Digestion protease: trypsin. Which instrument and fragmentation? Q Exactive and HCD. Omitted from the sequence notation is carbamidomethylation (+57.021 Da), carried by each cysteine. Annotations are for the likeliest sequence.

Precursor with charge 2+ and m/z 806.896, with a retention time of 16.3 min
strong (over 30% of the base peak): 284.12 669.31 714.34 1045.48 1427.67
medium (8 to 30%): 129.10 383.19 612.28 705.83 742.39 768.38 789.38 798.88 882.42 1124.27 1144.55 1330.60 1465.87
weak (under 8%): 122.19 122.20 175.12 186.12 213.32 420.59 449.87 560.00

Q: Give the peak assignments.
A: y1 +R = 175.12; y5 = 612.28; y6 +G = 669.31; y7 +V = 768.38; y8 +N = 882.42; y9 +Y = 1045.48; y10 +V = 1144.55; y12 +GE = 1330.60; y13 +P = 1427.67; y13 2+ = 714.34; b2 +GK = 186.12; y13-NH3 2+ = 705.83; internal PGE = 284.12; internal PGEV = 383.19

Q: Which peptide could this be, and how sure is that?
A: GKPGEVYNVGGHNER (high)

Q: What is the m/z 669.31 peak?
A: mz=669.31; ion=y6; description=the last 6 residues (GGHNER), charge 1+